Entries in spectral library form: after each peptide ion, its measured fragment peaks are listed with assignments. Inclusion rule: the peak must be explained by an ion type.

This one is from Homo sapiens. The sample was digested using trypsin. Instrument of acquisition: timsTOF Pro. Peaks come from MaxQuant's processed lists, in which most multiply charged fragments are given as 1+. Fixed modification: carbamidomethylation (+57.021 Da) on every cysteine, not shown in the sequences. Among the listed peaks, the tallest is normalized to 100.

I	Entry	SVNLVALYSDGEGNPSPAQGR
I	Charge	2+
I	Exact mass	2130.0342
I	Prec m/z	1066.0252
|mz|abundance|Annotation|
|:---|:---|:---|
|214.120|7|int VN|
|301.153|7|b(3)|
|327.201|12|int VNL|
|360.198|14|y(3)|
|397.213|7|b(4)-NH3|
|414.231|48|b(4)|
|431.234|7|y(4)|
|495.288|8|b(5)-H2O|
|513.300|22|b(5)|
|528.285|63|y(5)|
|566.334|30|b(6)-H2O|
|636.287|13|y(13)(2+)|
|679.414|75|b(7)-H2O|
|680.389|13|b(7)-NH3|
|697.423|74|b(7)|
|712.372|100|y(7)|
|843.473|9|b(8)-NH3|
|860.479|16|b(8)|
|883.448|13|y(9)|
|947.518|13|b(9)|
|964.442|8|y(19)-NH3(2+)|
|1069.506|37|y(11)|
|1184.544|7|y(12)|
|1271.572|28|y(13)|
|1434.650|12|y(14)|
Probability correct: 0.99